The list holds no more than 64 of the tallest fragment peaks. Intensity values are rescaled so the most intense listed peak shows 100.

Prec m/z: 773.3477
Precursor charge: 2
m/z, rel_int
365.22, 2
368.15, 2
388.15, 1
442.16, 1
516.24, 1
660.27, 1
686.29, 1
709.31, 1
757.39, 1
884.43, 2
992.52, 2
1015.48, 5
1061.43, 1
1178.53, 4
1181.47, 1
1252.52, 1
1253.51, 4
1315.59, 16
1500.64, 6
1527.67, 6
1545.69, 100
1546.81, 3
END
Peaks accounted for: 365.22 [y3], 516.24 [y4], 757.39 [y6], 1015.48 [y8], 1178.53 [y9], 1315.59 [y10], 368.15 [b3], 660.27 [b5], 1181.47 [b9], 1252.52 [b10], 1545.69 [p]
Putative IDs:
1) TEHYEEQIEAFK, carrying a sodium ion in place of a proton (+21.982 Da) at an undetermined site: 90%
From protein: Complement component C9 (C9, P02748)
Location: 214-225
Species: Homo sapiens
Precursor neutral mass: 1544.681 Da

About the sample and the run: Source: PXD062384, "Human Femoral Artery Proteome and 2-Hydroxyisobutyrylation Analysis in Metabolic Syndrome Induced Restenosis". Taxon: Homo sapiens. Digestion enzyme: trypsin. Which instrument? timsTOF Pro. Charge deconvolution was applied to those fragments whose charge was readable.